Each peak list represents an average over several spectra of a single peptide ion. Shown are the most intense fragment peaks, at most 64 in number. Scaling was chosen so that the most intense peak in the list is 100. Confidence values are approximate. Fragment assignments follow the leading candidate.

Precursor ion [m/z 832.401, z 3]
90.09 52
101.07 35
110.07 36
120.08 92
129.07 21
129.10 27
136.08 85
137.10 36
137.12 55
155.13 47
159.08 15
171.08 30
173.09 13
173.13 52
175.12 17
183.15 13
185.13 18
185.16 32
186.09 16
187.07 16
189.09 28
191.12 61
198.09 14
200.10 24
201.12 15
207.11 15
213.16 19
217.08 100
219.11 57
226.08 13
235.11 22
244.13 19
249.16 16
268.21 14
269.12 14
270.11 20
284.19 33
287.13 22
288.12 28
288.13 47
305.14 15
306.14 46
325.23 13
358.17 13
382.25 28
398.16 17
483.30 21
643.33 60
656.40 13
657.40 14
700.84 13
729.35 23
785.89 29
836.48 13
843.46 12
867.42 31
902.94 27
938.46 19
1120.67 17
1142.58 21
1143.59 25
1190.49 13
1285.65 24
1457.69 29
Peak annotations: y1 at 155.13 | y2 at 268.21 | y3 at 325.23 | y4 at 382.25 | y5 at 483.30 | b2 at 217.08 | b3 at 288.12 | y1-H2O at 137.12 | b3-H2O at 270.11 | b4-H2O at 398.16 | a2 at 189.09 | int. TAA at 244.13 | int. NTA-H2O at 269.12 | int. NTA at 287.13 | int. AAY at 306.14 | int. NTAA at 358.17 | immonium Q at 101.07 | immonium Y at 136.08
Best match: TDAQNTAAYIGNGDRAETYTGGLK(+8.01)
Confidence: fairly confident
Molecular formula: C98[13C]6H163N29[15N]2O40
Monoisotopic mass: 2494.1816 Da
Share of listed intensity explained: 33%
Bond coverage: 7 of 23
Source protein: Outer membrane porin C (ompC, P06996)

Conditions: This one is from Escherichia coli. MS/MS fragmentation: HCD.